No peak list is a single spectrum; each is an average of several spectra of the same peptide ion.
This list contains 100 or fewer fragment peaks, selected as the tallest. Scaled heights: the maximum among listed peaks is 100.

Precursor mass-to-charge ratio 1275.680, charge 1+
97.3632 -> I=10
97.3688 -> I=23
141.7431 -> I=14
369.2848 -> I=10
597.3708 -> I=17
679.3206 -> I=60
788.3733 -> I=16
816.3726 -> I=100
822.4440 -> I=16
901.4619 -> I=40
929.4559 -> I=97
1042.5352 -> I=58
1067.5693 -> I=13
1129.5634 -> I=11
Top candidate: AHGGENIHIISK
Reliability: 99%
Elemental formula: C55H90N18O17 | Explained intensity: 85% | Bonds covered: 6 of 11 | Protein: Pyruvate kinase I (pykF, P0AD61) | Protein positions: 209-220 | Species: Escherichia coli | Residues the ladder does not order: A1-H2, G3-I7
Annotation:
y5: 597.3708
y10: 1067.5693
b7: 679.3206
b8: 816.3726
b9: 929.4559
b10: 1042.5352
b11: 1129.5634
a8: 788.3733
a9: 901.4619

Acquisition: Sample organism: Escherichia coli. Fragmentation was done with HCD.